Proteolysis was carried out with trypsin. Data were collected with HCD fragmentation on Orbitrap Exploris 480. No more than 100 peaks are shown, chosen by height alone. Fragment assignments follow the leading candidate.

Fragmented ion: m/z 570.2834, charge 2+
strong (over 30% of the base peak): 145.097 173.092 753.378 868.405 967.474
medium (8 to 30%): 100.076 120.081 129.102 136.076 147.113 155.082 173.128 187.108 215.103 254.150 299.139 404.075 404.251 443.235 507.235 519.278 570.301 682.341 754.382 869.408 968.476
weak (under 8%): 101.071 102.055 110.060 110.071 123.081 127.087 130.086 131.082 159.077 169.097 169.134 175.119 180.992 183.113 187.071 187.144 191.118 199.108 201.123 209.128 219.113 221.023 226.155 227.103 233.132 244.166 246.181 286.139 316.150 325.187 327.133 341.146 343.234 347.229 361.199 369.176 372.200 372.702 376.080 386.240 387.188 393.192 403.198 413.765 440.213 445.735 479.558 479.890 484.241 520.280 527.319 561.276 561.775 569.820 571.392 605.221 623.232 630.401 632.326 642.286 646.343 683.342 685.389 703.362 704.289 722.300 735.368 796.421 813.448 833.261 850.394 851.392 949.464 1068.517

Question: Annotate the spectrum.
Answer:
* 147.113 = y1
* 246.181 = y2
* 347.229 = y3
* 404.251 = y4
* 519.278 = y5
* 682.341 = y6
* 753.378 = y7
* 868.405 = y8
* 967.474 = y9
* 484.241 = y9(2+)
* 1068.517 = y10
* 173.092 = b2
* 387.188 = b4
* 129.102 = y1-18
* 130.086 = y1-17
* 386.240 = y4-18
* 735.368 = y7-18
* 850.394 = y8-18
* 949.464 = y9-18
* 155.082 = b2-18
* 254.150 = b3-18
* 369.176 = b4-18
* 440.213 = b5-18
* 145.097 = a2
* 244.166 = a3
* 561.276 = precursor-18(2+)
* 131.082 = internal-GT-28
* 159.077 = internal-GT
* 173.128 = internal-TV-28
* 183.113 = internal-TV-18
* 187.071 = internal-DA
* 187.108 = internal-VD-28
* 201.123 = internal-TV
* 215.103 = internal-VD
* 286.139 = internal-VDA
* 316.150 = internal-TVD
* 136.076 = Y immonium
* 520.280 = y5 M+1
* 561.775 = precursor-18(2+) M+1
* 683.342 = y6 M+1
* 754.382 = y7 M+1
* 851.392 = y8-18 M+1
* 869.408 = y8 M+1
* 968.476 = y9 M+1

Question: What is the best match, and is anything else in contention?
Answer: ATVDAYDGTVK
Chance of being right: 0.99
Probably mixed in: YYQGTPSPVK/2 at m/z 570.29, with b2 327.133, y3 343.234, y5 527.319, y7 685.389, y8 813.448